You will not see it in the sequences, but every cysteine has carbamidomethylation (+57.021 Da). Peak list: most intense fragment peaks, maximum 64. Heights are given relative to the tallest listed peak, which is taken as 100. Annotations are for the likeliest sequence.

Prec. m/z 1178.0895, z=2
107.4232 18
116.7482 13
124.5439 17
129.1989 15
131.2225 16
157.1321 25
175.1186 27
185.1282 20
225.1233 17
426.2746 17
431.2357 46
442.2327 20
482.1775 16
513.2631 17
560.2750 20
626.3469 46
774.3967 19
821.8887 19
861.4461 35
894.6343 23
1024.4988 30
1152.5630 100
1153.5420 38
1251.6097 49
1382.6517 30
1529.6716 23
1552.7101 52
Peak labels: 1152.5630 (y11), 1251.6097 (y12), 431.2357 (y4), 626.3469 (b6), 861.4461 (y8), 1024.4988 (y9), 1382.6517 (y13), 175.1186 (y1), 157.1321 (a2), 560.2750 (y5), 185.1282 (b2), 774.3967 (y7), 426.2746 (b4)
Possible peptides:
* LAIQEALSM[Oxidation]MVGAYSTLEGAQR: very likely
* LAIQEALSMM[Oxidation]VGAYSTLEGAQR: long shot
Same sequence; the site is what is uncertain.
Mods: oxidation on M9
Monoisotopic mass: 2354.1610 Da
Precursor error: +1.5 ppm
Bonds covered: 12 of 21
Source protein: Proteasome adapter and scaffold protein ECM29 (ECPAS, Q5VYK3)
Position in protein: 457-478
Taxon: Homo sapiens
Stretches of unproven order: L1-A2, I3-Q4, E5-A6, L7-M9, G12-A13, T16-L17, G19-Q21

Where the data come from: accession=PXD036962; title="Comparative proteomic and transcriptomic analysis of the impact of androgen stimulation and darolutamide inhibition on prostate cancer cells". Origin (species): Homo sapiens. Experimental condition: strain: VCaP; material: prostate cancer cell line. Cleaved with trypsin. Spectra were acquired by HCD fragmentation; the instrument was Q Exactive Plus.